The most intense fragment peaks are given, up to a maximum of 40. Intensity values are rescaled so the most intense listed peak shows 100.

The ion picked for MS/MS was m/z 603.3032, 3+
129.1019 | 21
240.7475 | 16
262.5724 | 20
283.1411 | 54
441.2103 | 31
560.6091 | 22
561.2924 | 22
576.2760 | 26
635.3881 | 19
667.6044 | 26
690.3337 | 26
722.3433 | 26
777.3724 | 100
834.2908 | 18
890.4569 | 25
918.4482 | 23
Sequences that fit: {"KHVYFNELSEEEKR": "90%"}
Precursor error: -1.3 ppm
Backbone bonds with an ion: 6 of 13
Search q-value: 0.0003
Protein: FAD/NAD(P)-binding oxidoreductase (CPZ25_007855, A0A4P9C7A4)
Location: 385-398
Order taken from the database: H2-V3, Y4-E7, E11-R14
Assignments:
129.1019 | 21 "?"
240.7475 | 16 "?"
262.5724 | 20 "?"
283.1411 | 54 "?"
441.2103 | 31 "?"
560.6091 | 22 "y_13³⁺"
561.2924 | 22 "y_4"
576.2760 | 26 "?"
635.3881 | 19 "?"
667.6044 | 26 "?"
690.3337 | 26 "y_5"
722.3433 | 26 "y_11²⁺"
777.3724 | 100 "y_6"
834.2908 | 18 "?"
890.4569 | 25 "y_7"
918.4482 | 23 "b_7"

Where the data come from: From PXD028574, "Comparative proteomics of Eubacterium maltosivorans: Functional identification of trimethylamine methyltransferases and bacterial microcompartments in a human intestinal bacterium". The sample material stems from Eubacterium maltosivorans. Sample details: material: cells; medium: basal medium with 2.5 g/L peptone and 2.5 g/L yeast extract; treatment: carnitine; dose: 20 mM; time: late exponential phase. The proteins underwent trypsin digestion. Instrument = Orbitrap Exploris 480; fragmentation = HCD.